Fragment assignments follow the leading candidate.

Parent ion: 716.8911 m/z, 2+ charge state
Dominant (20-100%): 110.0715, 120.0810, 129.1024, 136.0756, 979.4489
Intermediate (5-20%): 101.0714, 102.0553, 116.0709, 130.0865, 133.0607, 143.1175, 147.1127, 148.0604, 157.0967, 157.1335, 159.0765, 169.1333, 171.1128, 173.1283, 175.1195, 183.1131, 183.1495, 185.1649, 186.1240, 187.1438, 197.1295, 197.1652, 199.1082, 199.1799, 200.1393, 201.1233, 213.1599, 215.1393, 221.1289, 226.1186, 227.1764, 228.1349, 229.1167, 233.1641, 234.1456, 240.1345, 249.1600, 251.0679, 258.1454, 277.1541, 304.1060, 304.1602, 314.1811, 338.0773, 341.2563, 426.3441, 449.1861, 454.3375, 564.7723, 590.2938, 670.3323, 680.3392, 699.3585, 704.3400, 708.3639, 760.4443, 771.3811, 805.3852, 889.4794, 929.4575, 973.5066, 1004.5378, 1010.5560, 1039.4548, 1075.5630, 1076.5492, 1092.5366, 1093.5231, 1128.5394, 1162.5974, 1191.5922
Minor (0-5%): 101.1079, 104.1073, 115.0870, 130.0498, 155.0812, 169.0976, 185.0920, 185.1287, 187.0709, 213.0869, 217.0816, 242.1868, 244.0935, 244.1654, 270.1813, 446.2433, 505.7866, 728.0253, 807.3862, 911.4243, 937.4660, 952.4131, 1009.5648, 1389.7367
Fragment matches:
y1+	175.1195
y6+	680.3392
y9+	979.4489
y10+	1092.5366
y11+	1191.5922
b2+	242.1868
b3+	341.2563
b4+	454.3375
a1+	101.1079
a4+	426.3441
immonium Y	136.0756
Assignment: KLVIPSDLGYGDR
Confidence: 0.90
Calculated mass: 1431.7722 Da | Precursor error: -3.2 ppm | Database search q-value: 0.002 | Neutral mass: 1431.768 Da

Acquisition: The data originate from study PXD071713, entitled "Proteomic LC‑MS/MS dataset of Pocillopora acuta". Origin (species): Pocillopora acuta. Pools of 10 larvae extracted with TFA and neutralised with Tris, reduced (TCEP), alkylated (chloroacetamide), trypsin-digested and C18-desalted. NanoLC on CSH C18 with a 45 min gradient, Q Exactive HF, positive ESI, Top20 DDA. Experimental condition: material: whole larvae (pool of 10); time: planula larva. For digestion, trypsin was used. Run on Q Exactive HF, fragmented with HCD.